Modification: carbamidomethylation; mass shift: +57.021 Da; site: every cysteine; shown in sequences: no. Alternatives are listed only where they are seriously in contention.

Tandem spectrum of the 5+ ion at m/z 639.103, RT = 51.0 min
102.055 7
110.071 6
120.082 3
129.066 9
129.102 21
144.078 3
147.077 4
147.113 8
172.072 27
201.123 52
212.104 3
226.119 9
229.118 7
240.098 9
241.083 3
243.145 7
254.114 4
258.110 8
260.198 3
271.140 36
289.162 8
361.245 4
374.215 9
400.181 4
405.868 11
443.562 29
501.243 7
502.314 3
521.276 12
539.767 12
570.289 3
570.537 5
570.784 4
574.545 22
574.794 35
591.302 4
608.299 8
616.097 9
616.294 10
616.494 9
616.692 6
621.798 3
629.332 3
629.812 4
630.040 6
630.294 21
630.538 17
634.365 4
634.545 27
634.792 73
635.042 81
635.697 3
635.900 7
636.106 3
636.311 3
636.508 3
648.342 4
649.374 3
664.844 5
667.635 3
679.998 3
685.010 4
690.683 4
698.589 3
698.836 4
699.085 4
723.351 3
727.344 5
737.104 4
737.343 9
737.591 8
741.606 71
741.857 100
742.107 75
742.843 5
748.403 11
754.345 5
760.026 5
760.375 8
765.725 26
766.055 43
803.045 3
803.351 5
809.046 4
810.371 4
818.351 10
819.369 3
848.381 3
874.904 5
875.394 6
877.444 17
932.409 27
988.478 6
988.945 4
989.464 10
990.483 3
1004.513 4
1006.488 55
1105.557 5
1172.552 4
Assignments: [(102.055, "imm E"), (110.071, "imm H"), (120.082, "imm F"), (201.123, "a2"), (229.118, "b2"), (243.145, "y4-NH3^2"), (374.215, "y3"), (405.868, "y10^3"), (443.562, "y11^3"), (502.314, "y4"), (539.767, "y9^2"), (608.299, "y10^2"), (616.097, "y26^5"), (616.294, "y26^5 iso1"), (616.494, "y26^5 iso2"), (616.692, "y26^5 iso3"), (635.697, "precursor-NH3^5"), (635.900, "precursor-NH3^5 iso1"), (636.106, "precursor-NH3^5 iso2"), (636.311, "precursor-NH3^5 iso3"), (649.374, "y5"), (664.844, "y11^2"), (803.351, "y20^3"), (810.371, "b21^3"), (848.381, "b22^3"), (874.904, "b15^2"), (932.409, "b16^2"), (988.478, "y25^3"), (988.945, "b17^2")]
Proposed sequence: DIGDINRTNERDEGYDLHDEANFKQAR
Assignment confidence: 0.90
Alternatives: none close
Elemental formula: C132H203N43O50 | Cleavages seen: 11 of 26 | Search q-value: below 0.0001
Likely co-fragmented peptide: NGVEENICTLK, 2+, precursor 638.82. Ions: y1 147.113, b2 172.072, y2 260.198, b3 271.140, y3 361.245, b4 400.181, y4 521.276, y6 748.403, y7 877.444, y8 1006.488, y9 1105.557

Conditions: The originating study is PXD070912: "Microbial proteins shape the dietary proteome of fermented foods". Sample details: material: tempeh; extract: SDS lysate, S-Trap tryptic peptides. Digestion: trypsin. Acquisition: HCD on Orbitrap Exploris 480.